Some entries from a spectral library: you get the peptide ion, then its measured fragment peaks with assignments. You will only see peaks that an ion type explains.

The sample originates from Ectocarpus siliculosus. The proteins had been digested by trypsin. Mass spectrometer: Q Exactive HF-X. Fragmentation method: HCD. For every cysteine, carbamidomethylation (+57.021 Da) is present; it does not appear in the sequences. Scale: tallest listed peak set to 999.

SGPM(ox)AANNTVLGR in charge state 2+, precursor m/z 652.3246
{127.051, 134} "b2-H2O"
{175.121, 450} "y1"
{232.141, 370} "y2"
{242.113, 219} "b3"
{316.133, 131} "internal-PM(ox)A"
{345.225, 268} "y3"
{389.149, 141} "b4"
{396.188, 168} "b5-CH4SO"
{442.180, 110} "b5-H2O"
{444.295, 112} "y4"
{548.301, 430} "y11-CH4SO^2+"
{580.300, 999} "y11^2+"
{659.380, 104} "y6"
{773.431, 438} "y7"
{844.466, 670} "y8"
{915.504, 673} "y9"
{1062.533, 111} "y10"
Confidence: 99%

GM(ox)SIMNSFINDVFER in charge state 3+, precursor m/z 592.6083
{141.066, 36} "b2-CH4SO"
{173.129, 101} "internal-SI-CO"
{175.119, 281} "y1"
{201.124, 83} "internal-SI"
{202.082, 66} "internal-NS"
{205.064, 154} "b2"
{228.133, 40} "internal-IN"
{230.078, 69} "internal-ND"
{233.166, 66} "internal-FI-CO"
{246.091, 54} "internal-MN"
{249.123, 45} "internal-FE-CO"
{261.159, 45} "internal-FI"
{274.086, 107} "b3-H2O"
{277.119, 50} "internal-FE"
{287.136, 36} "y2-NH3"
{292.095, 69} "b3"
{304.163, 77} "y2"
{329.146, 68} "internal-NDV"
{343.160, 43} "internal-IND"
{359.176, 48} "internal-IMN"
{387.169, 103} "b4-H2O"
{434.201, 68} "y3-NH3"
{451.230, 412} "y3"
{518.212, 45} "b5-H2O"
{550.298, 457} "y4"
{665.325, 332} "y5"
{719.286, 89} "b7-H2O"
{720.275, 73} "b7-NH3"
{737.300, 80} "b7"
{762.344, 136} "y6-NH3"
{779.368, 999} "y6"
{866.346, 43} "b8-H2O"
{867.336, 48} "b8-NH3"
{875.427, 89} "y7-NH3"
{892.452, 439} "y7"
Confidence: 99%

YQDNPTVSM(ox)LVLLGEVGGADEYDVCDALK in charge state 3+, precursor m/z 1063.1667
{292.129, 169} "b2"
{606.292, 299} "y5"
{705.360, 202} "y6"
{801.347, 141} "b7-NH3"
{818.360, 208} "b7"
{820.387, 279} "y7"
{983.448, 342} "y8"
{1112.475, 225} "y9"
{1227.519, 334} "y10"
{1264.572, 285} "b11"
{1298.563, 200} "y11"
{1355.581, 408} "y12"
{1377.664, 197} "b12"
{1412.603, 999} "y13"
{1511.670, 155} "y14"
{1512.662, 182} "y14 iso1"
{1697.709, 262} "y16"
Confidence: 99%

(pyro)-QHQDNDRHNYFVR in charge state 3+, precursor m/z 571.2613
{120.081, 158} "immonium F"
{136.076, 71} "immonium Y"
{158.092, 79} "y1-NH3"
{175.119, 479} "y1"
{221.103, 696} "a2"
{249.098, 999} "b2"
{266.125, 63} "internal-HQ"
{377.157, 179} "b3"
{492.184, 97} "b4"
{496.264, 284} "y7^2+"
{564.730, 112} "b9^2+"
{565.582, 481} "precursor-NH3^3+"
{584.318, 122} "y4"
{602.287, 71} "y9-NH3^2+"
{610.799, 406} "y9^2+"
{646.264, 72} "b10^2+"
{659.805, 115} "y10-NH3^2+"
{668.313, 542} "y10^2+"
{723.338, 152} "y11-H2O^2+"
{723.831, 402} "y11-NH3^2+"
{732.342, 691} "y11^2+"
{835.423, 117} "y6"
Confidence: 99%

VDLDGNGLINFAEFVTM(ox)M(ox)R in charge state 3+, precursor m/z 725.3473
{175.120, 978} "y1"
{215.103, 496} "b2"
{570.236, 999} "y4"
{669.300, 649} "y5"
{671.310, 275} "b7"
{752.372, 567} "y12^2+"
{767.362, 330} "b8-NH3"
{784.386, 268} "b8"
{816.362, 669} "y6"
{897.462, 350} "b9"
{945.418, 746} "y7"
{952.454, 457} "y8-CH4SO"
{1016.465, 367} "y8"
Confidence: 99%